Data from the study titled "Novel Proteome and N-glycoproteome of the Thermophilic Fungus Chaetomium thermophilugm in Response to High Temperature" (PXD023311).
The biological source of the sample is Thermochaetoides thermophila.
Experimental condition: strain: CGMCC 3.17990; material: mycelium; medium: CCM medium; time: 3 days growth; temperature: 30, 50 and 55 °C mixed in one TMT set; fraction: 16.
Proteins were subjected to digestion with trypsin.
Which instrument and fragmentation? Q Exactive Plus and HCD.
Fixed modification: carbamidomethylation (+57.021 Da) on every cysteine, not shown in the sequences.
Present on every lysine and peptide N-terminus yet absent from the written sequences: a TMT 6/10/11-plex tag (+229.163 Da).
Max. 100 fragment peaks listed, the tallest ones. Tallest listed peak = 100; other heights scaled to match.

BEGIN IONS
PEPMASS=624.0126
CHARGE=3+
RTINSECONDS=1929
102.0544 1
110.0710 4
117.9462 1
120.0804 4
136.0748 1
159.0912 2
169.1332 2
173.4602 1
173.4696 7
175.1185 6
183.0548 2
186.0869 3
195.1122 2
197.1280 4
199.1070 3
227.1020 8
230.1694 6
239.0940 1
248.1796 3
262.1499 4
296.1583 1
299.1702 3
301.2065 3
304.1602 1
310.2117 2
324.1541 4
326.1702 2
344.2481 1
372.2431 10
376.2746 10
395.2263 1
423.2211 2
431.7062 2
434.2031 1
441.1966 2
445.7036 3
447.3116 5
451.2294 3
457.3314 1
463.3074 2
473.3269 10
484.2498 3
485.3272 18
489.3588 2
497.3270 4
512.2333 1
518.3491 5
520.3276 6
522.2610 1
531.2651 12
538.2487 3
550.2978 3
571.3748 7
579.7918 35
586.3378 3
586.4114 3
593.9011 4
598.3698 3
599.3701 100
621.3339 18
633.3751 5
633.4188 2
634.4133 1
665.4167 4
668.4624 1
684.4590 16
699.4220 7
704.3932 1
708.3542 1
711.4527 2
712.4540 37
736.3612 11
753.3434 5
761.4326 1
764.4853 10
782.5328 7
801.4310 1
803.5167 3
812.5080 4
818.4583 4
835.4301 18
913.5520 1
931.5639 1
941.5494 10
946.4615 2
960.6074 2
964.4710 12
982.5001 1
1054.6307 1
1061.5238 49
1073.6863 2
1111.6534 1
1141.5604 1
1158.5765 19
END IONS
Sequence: AALNIPPEVDAVFER
Assignment confidence: 99%
Molecular formula: C82[13C]4H137N20[15N]O25
Theoretical neutral mass: 1869.0199 Da
Mass error: -2.1 ppm
Bond coverage: 14 of 14
Protein's organism: Chaetomium thermophilum
Residues whose order the peaks leave open: none
Interpreted peaks: [(102.0544, "immonium E"), (120.0804, "immonium F"), (175.1185, "y1"), (195.1122, "int. PP"), (199.1070, "int. PE-CO"), (227.1020, "int. PE"), (230.1694, "cleaved tag"), (299.1702, "int. ALN"), (301.2065, "b1"), (304.1602, "y2"), (324.1541, "int. PPE"), (326.1702, "int. PEV"), (344.2481, "a2"), (372.2431, "b2"), (423.2211, "int. PPEV"), (434.2031, "y3-NH3"), (441.1966, "int. PEVD"), (451.2294, "y3"), (457.3314, "a3"), (485.3272, "b3"), (512.2333, "int. PEVDA"), (522.2610, "y9-H2O^2+"), (531.2651, "y9^2+"), (538.2487, "int. PPEVD"), (550.2978, "y4"), (571.3748, "a4"), (579.7918, "y10^2+"), (599.3701, "b4"), (621.3339, "y5"), (684.4590, "a5"), (712.4540, "b5"), (736.3612, "y6"), (835.4301, "y7"), (946.4615, "y8-H2O"), (964.4710, "y8"), (1061.5238, "y9"), (1141.5604, "y10-NH3"), (1158.5765, "y10")]